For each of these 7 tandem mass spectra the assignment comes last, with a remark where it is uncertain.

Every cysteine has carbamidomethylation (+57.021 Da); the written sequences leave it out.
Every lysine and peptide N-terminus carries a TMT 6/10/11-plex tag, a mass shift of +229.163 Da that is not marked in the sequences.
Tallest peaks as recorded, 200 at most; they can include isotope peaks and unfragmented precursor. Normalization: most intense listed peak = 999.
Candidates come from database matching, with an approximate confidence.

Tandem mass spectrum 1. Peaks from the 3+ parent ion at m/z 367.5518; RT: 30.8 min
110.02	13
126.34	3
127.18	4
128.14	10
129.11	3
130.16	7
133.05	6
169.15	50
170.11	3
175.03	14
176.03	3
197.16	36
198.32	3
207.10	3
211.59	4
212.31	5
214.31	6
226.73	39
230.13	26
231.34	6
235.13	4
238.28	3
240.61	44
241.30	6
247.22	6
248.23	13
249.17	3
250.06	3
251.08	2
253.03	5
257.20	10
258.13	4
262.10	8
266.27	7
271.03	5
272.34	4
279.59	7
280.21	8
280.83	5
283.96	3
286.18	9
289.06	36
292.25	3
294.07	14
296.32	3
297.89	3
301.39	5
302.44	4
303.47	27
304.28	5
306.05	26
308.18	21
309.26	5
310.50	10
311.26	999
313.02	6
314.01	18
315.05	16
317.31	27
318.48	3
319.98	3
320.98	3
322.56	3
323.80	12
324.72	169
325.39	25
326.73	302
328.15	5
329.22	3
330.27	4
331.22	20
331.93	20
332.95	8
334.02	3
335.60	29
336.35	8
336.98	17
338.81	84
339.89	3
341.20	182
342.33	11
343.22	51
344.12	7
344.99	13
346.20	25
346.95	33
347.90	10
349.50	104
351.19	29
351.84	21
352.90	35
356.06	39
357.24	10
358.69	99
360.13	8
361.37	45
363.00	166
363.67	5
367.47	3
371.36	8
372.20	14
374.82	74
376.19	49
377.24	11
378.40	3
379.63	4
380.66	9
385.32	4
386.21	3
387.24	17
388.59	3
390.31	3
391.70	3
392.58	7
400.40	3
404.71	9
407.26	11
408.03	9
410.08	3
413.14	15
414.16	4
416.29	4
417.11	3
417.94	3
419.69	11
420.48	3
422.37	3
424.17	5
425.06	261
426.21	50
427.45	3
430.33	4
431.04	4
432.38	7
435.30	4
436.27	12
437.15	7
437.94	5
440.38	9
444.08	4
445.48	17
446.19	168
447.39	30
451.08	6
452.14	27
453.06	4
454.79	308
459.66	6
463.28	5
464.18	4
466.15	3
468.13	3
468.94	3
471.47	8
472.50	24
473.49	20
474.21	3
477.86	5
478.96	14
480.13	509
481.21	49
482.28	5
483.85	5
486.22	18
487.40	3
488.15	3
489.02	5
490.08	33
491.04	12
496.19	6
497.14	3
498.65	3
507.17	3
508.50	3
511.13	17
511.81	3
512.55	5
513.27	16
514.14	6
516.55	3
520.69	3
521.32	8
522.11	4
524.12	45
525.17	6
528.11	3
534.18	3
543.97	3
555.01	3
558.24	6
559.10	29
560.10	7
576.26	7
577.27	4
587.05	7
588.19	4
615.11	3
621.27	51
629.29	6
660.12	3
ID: LHPVYSR
Estimated confidence: 45%
Marked peaks:
311.26  y5²⁺
338.81  b4²⁺
343.22  b1
425.06  y3
426.21  y3 iso1
452.14  a2
454.79  b6-H2O²⁺
480.13  b2
481.21  b2 iso1
524.12  y4
525.17  y4 iso1
621.27  y5

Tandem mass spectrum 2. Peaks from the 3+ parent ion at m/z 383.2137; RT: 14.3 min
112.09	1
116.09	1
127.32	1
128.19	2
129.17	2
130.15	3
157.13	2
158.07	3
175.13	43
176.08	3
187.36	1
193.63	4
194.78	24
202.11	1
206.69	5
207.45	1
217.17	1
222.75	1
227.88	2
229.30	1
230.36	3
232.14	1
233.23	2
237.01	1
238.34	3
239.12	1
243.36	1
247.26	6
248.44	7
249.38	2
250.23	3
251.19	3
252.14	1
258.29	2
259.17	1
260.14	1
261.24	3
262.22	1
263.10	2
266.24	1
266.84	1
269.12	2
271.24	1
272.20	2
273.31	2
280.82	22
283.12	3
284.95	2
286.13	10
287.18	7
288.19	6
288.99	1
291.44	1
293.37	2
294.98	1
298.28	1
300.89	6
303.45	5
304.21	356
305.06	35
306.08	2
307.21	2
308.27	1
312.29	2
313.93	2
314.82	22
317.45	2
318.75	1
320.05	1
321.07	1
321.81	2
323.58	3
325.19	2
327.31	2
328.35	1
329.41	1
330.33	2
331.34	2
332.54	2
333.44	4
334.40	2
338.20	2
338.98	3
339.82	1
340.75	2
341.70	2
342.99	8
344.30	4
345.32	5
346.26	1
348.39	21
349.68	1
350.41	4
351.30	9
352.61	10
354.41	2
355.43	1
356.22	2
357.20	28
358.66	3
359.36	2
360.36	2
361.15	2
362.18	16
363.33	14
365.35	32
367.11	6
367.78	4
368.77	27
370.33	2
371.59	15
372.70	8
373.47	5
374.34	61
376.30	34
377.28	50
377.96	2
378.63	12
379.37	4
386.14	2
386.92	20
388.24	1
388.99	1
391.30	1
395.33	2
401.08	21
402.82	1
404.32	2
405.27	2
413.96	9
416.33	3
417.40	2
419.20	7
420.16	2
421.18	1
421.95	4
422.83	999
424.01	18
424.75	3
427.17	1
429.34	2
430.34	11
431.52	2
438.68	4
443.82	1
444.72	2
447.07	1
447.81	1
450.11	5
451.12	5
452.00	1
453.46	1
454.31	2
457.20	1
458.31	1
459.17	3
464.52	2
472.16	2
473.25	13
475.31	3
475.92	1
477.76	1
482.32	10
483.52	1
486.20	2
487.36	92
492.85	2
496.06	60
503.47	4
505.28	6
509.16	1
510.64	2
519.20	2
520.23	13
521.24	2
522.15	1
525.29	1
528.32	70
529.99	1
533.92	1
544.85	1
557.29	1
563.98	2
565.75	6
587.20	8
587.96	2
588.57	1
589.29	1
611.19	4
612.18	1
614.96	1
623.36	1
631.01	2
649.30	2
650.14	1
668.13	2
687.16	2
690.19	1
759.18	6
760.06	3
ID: RIETDER
Estimated confidence: 75%
Marked peaks:
175.13  y1
304.21  y2
314.82  b3²⁺
365.35  b4²⁺
377.28  precursor-H2O³⁺
401.08  y3-H2O
422.83  b5²⁺
487.36  b6²⁺

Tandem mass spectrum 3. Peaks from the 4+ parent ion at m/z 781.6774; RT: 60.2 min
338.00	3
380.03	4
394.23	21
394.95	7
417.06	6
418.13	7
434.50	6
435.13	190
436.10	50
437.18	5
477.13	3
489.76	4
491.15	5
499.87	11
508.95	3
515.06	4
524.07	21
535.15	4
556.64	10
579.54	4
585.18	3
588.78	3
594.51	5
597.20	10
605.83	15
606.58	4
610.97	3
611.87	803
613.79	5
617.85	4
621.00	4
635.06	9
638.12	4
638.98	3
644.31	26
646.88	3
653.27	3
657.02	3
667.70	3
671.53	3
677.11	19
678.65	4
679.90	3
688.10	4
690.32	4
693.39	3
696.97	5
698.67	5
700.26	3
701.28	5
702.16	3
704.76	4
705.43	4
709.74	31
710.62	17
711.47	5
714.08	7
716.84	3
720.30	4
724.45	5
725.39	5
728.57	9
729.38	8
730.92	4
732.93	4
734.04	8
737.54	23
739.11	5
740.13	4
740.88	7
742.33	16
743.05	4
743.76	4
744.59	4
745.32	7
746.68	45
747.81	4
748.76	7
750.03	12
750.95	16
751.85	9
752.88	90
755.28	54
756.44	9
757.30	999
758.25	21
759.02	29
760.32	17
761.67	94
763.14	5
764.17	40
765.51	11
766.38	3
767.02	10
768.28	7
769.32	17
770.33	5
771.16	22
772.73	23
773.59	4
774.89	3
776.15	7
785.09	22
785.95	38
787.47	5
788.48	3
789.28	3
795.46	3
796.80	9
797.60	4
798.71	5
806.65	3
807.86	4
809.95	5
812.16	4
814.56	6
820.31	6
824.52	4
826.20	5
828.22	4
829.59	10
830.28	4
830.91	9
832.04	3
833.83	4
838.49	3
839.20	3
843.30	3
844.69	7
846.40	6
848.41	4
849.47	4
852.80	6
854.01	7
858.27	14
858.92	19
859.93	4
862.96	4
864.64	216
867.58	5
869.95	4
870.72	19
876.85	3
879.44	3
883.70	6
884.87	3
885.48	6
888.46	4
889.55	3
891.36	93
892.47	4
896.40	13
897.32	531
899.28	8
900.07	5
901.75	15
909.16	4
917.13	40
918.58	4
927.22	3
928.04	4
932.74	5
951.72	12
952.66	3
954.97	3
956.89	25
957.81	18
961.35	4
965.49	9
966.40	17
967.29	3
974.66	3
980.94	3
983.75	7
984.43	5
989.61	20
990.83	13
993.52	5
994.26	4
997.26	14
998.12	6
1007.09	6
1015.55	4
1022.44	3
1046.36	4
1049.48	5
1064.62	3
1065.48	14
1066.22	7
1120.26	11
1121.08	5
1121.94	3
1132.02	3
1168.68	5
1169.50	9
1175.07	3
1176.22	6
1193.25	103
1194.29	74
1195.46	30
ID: VTKPNLTKPPS(ph)PVTCVSDPYR
Estimated confidence: 80%
Lower-ranked matches: VTKPNLT(ph)KPPSPVTCVSDPYR (prob. 10%)
Marked peaks (best match):
394.23  b3²⁺
435.13  y3
436.10  y3 iso1
611.87  b11-H3PO4³⁺
757.30  precursor-H3PO4⁴⁺
864.64  b18-H3PO4³⁺
891.36  b18-H2O³⁺
897.32  b18³⁺
917.13  b11-H3PO4²⁺

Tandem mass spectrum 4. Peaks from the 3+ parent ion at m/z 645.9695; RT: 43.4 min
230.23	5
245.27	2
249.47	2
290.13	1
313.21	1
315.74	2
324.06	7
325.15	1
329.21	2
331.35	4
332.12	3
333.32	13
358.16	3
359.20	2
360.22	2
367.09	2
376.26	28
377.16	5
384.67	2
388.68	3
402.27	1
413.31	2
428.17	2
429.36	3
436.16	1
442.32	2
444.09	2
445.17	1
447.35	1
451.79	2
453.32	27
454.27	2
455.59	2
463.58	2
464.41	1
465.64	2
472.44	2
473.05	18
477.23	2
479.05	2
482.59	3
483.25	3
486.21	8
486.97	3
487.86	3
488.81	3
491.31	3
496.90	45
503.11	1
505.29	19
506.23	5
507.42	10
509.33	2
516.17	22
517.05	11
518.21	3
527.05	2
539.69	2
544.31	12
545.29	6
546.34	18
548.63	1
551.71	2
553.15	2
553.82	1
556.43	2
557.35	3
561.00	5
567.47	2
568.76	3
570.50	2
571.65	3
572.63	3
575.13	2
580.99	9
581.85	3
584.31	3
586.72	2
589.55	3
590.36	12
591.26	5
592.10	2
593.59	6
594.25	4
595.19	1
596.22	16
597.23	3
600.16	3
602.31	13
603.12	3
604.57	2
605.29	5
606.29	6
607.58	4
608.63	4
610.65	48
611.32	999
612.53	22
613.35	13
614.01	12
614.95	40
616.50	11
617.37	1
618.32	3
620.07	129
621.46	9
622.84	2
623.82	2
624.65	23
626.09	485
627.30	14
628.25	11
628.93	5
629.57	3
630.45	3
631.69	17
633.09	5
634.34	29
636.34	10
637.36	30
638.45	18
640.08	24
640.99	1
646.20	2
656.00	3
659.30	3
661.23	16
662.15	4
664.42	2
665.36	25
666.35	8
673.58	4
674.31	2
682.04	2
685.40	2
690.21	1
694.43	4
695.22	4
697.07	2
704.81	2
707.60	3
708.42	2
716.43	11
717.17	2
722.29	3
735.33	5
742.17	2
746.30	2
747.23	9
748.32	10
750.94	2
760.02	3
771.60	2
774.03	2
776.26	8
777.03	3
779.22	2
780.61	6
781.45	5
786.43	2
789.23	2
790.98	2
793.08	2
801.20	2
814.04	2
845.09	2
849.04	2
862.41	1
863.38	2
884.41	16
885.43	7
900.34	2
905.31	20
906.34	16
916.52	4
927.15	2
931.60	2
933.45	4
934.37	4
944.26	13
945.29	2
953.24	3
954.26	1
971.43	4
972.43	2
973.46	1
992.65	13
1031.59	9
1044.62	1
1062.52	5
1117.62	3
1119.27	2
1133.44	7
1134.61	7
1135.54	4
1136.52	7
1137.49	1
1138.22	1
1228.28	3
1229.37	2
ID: no peptide assigned

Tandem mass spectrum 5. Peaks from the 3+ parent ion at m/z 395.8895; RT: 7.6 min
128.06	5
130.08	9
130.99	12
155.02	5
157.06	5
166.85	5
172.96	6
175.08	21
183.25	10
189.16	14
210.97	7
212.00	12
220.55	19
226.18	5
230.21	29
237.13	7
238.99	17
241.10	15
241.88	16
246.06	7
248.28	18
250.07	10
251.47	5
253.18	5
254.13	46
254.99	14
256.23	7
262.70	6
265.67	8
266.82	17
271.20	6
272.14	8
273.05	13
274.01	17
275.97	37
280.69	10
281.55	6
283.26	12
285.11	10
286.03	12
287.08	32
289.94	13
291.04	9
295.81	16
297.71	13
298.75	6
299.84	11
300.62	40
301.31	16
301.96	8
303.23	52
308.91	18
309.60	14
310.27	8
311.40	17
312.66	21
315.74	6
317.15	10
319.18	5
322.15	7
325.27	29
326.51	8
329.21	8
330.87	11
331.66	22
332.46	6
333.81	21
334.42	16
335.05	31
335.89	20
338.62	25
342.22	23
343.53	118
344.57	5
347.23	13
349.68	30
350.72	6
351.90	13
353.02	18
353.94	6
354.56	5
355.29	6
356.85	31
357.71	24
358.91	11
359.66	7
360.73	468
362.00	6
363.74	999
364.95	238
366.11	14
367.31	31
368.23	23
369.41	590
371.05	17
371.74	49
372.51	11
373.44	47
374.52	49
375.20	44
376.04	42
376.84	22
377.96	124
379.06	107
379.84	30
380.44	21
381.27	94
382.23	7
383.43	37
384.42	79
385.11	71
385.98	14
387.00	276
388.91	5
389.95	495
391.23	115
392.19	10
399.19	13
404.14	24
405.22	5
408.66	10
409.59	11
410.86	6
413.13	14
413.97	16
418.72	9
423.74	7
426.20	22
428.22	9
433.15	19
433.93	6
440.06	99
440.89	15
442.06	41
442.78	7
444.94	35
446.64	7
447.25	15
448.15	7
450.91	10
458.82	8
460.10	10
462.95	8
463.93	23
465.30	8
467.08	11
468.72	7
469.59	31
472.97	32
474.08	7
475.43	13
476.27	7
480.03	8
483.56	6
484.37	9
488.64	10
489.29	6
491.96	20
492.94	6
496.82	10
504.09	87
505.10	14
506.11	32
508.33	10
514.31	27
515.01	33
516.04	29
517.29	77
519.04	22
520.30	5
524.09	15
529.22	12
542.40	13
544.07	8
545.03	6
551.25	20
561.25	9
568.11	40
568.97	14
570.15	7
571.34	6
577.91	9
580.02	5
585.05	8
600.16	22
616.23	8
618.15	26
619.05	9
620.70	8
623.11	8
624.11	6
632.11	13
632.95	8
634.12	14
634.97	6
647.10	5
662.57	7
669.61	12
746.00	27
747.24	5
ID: SSLTQHQR
Estimated confidence: 50%
Marked peaks:
175.08  y1
303.23  y2
389.95  precursor-H2O³⁺
404.14  b2
405.22  b2 iso1
440.06  y3
440.89  y3 iso1
517.29  b3
618.15  b4
619.05  b4 iso1

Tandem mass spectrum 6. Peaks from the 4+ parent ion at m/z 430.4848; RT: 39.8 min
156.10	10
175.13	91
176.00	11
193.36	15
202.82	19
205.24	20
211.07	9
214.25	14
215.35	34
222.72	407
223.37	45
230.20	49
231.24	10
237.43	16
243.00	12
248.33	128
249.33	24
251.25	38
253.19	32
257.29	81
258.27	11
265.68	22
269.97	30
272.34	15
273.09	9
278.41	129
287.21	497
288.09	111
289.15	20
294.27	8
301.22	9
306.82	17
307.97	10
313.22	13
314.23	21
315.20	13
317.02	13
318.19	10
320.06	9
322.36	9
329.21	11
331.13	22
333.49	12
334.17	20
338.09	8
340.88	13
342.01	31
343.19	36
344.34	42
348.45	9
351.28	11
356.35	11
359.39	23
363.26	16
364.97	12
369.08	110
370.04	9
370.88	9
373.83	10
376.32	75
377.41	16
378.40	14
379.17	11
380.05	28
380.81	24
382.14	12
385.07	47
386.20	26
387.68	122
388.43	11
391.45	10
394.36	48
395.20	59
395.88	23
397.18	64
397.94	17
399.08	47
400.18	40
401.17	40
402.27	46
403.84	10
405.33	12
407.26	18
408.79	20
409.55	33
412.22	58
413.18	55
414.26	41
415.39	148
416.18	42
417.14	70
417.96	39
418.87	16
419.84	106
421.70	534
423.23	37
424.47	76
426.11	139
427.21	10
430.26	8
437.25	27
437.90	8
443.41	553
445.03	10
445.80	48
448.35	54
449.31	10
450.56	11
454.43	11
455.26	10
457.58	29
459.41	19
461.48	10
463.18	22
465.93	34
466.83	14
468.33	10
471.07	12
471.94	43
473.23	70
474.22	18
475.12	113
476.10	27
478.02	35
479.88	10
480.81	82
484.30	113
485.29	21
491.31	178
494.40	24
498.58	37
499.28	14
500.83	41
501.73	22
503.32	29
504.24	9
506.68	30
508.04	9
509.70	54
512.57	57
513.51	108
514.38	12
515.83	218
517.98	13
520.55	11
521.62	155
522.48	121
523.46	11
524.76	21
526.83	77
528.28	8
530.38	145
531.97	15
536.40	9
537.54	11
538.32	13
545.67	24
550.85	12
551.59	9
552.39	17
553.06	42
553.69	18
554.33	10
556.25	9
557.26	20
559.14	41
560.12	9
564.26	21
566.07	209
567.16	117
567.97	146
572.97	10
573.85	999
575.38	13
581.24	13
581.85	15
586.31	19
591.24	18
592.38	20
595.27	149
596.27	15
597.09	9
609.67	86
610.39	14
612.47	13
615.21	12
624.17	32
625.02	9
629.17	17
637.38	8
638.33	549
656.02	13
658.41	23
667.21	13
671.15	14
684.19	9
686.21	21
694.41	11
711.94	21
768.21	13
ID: RDLSQMADELRR
Estimated confidence: 95%
Marked peaks:
175.13  y1
222.72  y3²⁺
287.21  y4²⁺
331.13  y2
415.39  b5²⁺
480.81  b6²⁺
484.30  b2-NH3
485.29  b2-NH3 iso1
573.85  b8²⁺
609.67  y10²⁺
638.33  b9²⁺

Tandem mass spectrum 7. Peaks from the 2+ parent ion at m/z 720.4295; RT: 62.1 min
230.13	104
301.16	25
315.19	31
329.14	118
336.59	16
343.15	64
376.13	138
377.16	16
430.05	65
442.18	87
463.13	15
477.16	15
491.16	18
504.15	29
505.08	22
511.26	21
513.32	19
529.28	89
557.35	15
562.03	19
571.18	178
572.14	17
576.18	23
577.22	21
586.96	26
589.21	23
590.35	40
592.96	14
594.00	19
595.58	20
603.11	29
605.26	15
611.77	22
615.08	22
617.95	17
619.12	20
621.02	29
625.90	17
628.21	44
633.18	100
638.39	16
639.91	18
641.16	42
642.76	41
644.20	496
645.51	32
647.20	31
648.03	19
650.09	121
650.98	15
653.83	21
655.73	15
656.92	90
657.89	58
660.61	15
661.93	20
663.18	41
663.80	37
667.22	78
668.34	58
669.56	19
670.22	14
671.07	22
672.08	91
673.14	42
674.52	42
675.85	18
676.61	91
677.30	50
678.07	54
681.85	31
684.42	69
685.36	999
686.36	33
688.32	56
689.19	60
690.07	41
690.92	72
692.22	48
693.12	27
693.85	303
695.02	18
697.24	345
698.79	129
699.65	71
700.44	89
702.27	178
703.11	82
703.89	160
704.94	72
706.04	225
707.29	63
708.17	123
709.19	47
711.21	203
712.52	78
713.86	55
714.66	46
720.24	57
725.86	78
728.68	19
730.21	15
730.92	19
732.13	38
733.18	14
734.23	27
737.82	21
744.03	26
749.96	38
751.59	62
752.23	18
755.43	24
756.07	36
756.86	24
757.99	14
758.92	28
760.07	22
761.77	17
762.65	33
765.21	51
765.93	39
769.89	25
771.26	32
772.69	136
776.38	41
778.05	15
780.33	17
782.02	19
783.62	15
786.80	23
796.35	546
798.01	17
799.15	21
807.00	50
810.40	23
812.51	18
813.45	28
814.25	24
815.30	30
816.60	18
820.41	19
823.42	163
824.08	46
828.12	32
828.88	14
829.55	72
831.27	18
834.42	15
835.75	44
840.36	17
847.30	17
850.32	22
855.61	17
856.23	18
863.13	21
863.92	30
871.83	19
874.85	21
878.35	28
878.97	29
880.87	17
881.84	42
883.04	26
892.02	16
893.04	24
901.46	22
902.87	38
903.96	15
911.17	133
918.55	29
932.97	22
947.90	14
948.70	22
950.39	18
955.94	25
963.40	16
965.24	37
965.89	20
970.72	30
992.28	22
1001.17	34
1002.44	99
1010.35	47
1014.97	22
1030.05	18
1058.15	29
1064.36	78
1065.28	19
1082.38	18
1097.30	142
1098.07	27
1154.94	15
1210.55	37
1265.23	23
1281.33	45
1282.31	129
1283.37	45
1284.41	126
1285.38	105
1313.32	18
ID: no confident match

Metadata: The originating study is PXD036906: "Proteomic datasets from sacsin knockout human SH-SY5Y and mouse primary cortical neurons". The sample was sourced from Mus musculus. Digestion enzyme: trypsin. Fragmented using CID. Fragments were measured at unit resolution, so match them within 0.5 m/z.